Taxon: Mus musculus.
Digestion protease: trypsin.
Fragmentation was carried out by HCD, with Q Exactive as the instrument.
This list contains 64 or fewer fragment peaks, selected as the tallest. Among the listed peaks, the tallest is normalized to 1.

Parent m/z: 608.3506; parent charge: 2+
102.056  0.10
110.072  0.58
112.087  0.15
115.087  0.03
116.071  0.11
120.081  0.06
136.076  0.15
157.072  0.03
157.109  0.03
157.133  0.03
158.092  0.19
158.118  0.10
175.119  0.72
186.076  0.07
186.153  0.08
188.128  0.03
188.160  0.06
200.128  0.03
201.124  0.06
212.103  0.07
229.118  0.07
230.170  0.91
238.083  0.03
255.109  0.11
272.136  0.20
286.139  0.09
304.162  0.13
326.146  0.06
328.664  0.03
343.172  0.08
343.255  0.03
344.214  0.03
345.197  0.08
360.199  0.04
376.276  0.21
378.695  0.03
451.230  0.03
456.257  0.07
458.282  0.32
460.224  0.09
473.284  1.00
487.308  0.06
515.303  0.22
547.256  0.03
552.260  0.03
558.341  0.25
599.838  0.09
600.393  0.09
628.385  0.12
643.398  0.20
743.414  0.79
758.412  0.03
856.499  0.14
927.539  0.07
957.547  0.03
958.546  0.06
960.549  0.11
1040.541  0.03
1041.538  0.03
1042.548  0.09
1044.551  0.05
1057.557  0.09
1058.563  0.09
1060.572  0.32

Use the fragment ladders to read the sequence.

Since the precursor at m/z 608.3506 has charge 2+, its neutral mass is 1214.687 Da.

y-ion ladder, read starting at the C-terminus, from H2O plus a proton (19.018):
y1 175.119: +156.101 = R
y3 360.199: +185.080 = a gap that fits A + N, or G + Q (order open)
y4 473.284: +113.085 = L/I
y? 758.412: +285.128 = a gap that fits E + R, or V + W (order open)
Taking the last y ion from MH+ leaves 457.28 = a gap that fits D + L/I, or E + V, after taking off the terminal +229.16 (order open)

b series, read from the N-terminus, starting from a proton (1.007):
b? 458.282: +457.275 = a gap that fits D + L/I, or E + V, or M + P, after taking off the terminal +229.16 (order open)
b? 515.303: +57.021 = G
b? 628.385: +113.082 = L/I
b? 743.414: +115.029 = D
b? 856.499: +113.085 = L/I
b? 927.539: +71.040 = A
Going from the last b ion to the whole peptide (MH+ minus water): 270.14 = a gap that fits N + R (order open)

Given the precursor mass, the b ion at 927.539 and the y ion at 175.119 break bonds that are 114.04 apart: N

Sequence with mass gaps: <gap 457.275>GLDLANR. Any L could be I.

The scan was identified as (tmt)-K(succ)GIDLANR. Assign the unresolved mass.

- (tmt)-K(succ): calculated 457.274, observed 457.275
Calculated mass 1214.682 Da; observed 1214.687 Da.

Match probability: 90%
Assigned peaks:
y(1): 175.119
y(3): 360.199
y(4): 473.284
y(7): 758.412
b(1): 458.282
b(2): 515.303
b(3): 628.385
b(4): 743.414
b(5): 856.499
b(6): 927.539
y(1)-H2O: 157.109
y(1)-NH3: 158.092
y(2)-NH3: 272.136
y(3)-NH3: 343.172
y(4)-NH3: 456.257
a(2): 487.308
a(3): 600.393
p-NH3++: 599.838
internal ID-CO: 201.124
internal ID: 229.118
internal GID: 286.139
immonium R-NH3: 112.087
intact tag: 230.170